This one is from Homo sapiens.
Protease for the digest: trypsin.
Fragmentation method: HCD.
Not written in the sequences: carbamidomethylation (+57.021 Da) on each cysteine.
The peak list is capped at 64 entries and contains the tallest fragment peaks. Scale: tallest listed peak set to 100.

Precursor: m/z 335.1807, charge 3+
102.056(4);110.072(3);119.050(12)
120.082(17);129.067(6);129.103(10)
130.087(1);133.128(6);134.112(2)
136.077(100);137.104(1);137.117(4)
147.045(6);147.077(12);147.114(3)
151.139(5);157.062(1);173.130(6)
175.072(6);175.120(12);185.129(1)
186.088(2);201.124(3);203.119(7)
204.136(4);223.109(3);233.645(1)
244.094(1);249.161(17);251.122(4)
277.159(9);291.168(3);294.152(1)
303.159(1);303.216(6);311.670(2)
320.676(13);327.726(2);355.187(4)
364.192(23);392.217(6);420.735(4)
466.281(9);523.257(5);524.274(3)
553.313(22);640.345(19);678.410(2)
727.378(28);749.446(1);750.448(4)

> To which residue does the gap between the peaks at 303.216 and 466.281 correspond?
The residue matching the gap of 163.065 is tyrosine (Y), residue mass 163.063.

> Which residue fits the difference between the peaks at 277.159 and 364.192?
The gap is 87.033, which matches serine (S), residue mass 87.032.

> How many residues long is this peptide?
Number of residues: 8.

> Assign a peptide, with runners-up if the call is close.
* YISSSYKR (confidence 0.99)

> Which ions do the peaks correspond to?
[(136.077, "immonium Y"), (147.077, "internal SS-CO"), (157.062, "internal SS-H2O"), (173.130, "internal IS-CO"), (175.072, "internal SS"), (175.120, "y1"), (201.124, "internal IS"), (233.645, "y3++"), (249.161, "a2"), (277.159, "b2"), (303.216, "y2"), (311.670, "y5-H2O++"), (320.676, "y5++"), (355.187, "y6-H2O++"), (364.192, "b3"), (420.735, "y7++"), (466.281, "y3"), (553.313, "y4"), (640.345, "y5"), (727.378, "y6")]

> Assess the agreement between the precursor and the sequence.
Calculation gives m/z 335.1784, hence an error of +6.8 ppm.